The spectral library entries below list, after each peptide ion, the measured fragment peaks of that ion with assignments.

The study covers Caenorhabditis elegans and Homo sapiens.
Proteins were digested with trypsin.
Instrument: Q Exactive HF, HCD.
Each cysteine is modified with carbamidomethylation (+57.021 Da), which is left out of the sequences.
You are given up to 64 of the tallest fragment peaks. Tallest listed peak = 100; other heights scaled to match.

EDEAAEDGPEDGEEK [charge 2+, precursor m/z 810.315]
120.081	10	?
129.103	39	y1-18
130.087	16	y1-17
136.076	29	?
143.082	13	internal AA
147.113	34	y1
152.071	16	?
155.081	9	internal GP
173.092	21	internal EA-28
175.119	56	?
199.072	23	?
201.087	56	internal EA
217.083	28	a2
226.120	9	?
227.067	50	b2-18
227.104	11	internal PE
242.150	11	?
244.166	100	?
245.077	64	b2
246.156	13	?
253.094	14	?
258.147	10	y2-18
261.155	13	?
263.139	16	?
272.126	15	internal EAA
276.157	18	y2
294.071	13	?
298.105	9	internal DEA-18
312.083	11	?
316.114	23	internal DEA
328.115	13	?
338.099	16	?
352.152	10	?
353.154	16	?
356.108	57	b3-18
374.119	40	b3
380.145	11	?
381.142	23	?
387.151	17	internal DEAA
394.162	9	?
395.165	10	?
399.155	13	?
409.137	21	?
423.111	32	?
427.144	54	b4-18
441.128	16	?
445.159	10	b4
462.150	9	?
462.219	51	y4
465.761	11	?
498.181	9	b5-18
516.203	13	?
567.253	9	?
577.247	23	y5
746.369	12	?
792.374	51	?
803.345	27	y7
860.362	74	y8
957.387	9	y9-18
975.388	51	y9
1086.415	25	y10-18
1104.434	44	y10
1175.468	46	y11
1246.501	17	y12
Conf.: 99%

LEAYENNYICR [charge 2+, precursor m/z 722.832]
101.072	7	?
102.055	15	immonium E
110.072	19	?
112.087	4	immonium R-17
116.071	4	?
120.081	13	?
129.102	18	?
130.087	11	?
136.062	5	?
136.076	61	immonium Y
147.113	15	?
152.057	8	?
155.082	5	?
157.134	6	?
158.093	4	y1-17
173.092	7	internal EA-28
173.129	5	?
175.119	32	y1
183.113	4	?
183.149	5	?
185.092	5	?
185.129	4	?
189.087	5	?
197.129	8	?
201.086	8	internal EA
201.124	6	?
207.113	26	internal AY-28
215.139	84	a2
217.082	4	?
226.082	4	internal EN-18
232.140	4	?
235.107	14	internal AY
243.134	100	b2
244.093	6	internal EN
244.166	5	?
245.077	4	?
249.159	4	?
261.157	5	?
265.119	7	internal YE-28
277.600	4	?
293.113	9	internal YE
314.171	38	b3
318.121	8	y2-17
335.149	29	y2
364.152	9	internal EAY
391.206	5	?
392.154	4	internal NNY
407.155	4	internal YEN
431.207	4	y3-17
448.234	21	y3
611.296	18	y4
622.260	4	?
705.332	4	?
708.316	6	y5-17
725.341	18	y5
822.356	6	y6-17
839.384	47	y6
950.411	6	y7-18
951.402	8	y7-17
968.427	58	y7
1131.489	42	y8
1185.512	6	?
1202.526	63	y9
1331.563	10	y10
Conf.: 99%